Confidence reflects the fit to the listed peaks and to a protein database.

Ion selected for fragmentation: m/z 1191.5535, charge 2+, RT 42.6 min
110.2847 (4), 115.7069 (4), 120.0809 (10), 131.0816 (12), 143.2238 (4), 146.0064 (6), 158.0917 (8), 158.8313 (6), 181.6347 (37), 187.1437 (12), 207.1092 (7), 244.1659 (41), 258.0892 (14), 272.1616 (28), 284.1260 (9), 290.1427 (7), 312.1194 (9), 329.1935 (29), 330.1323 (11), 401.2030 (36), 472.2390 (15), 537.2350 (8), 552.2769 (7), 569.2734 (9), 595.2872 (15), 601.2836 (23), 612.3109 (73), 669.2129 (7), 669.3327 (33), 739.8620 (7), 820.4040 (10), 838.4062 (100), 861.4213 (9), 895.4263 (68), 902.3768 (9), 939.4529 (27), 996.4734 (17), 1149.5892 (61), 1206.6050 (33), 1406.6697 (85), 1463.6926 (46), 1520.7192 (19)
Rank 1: (+57.02)-TLEAEFNNPC(+57.02)PLTPEPGEGPR (70%)
Neutral mass: 2381.092 Da
Identified fragments: 838.4062 is y8+, 1406.6697 is y13+, 612.3109 is y6+, 1149.5892 is y11+, 244.1659 is a2+, 401.2030 is b3+, 329.1935 is y3+, 272.1616 is b2+, 939.4529 is y9+, 601.2836 is b5+, 1520.7192 is y14+, 595.2872 is y6-NH3+, 472.2390 is b4+, 258.0892 is int PC(+57.02), 131.0816 is a1+, 330.1323 is int EAE, 120.0809 is imm(F), 312.1194 is int EAE-H2O, 569.2734 is int PC(+57.02)PLT, 284.1260 is int EPG, 158.0917 is y1-NH3+

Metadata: The biological source of the sample is Mus musculus. The sample: material: keratinocytes; genotype: Cre-inducible TurboID-MAP3K1 transgenic. Cleavage enzyme: trypsin. Acquired on Orbitrap Eclipse with HCD.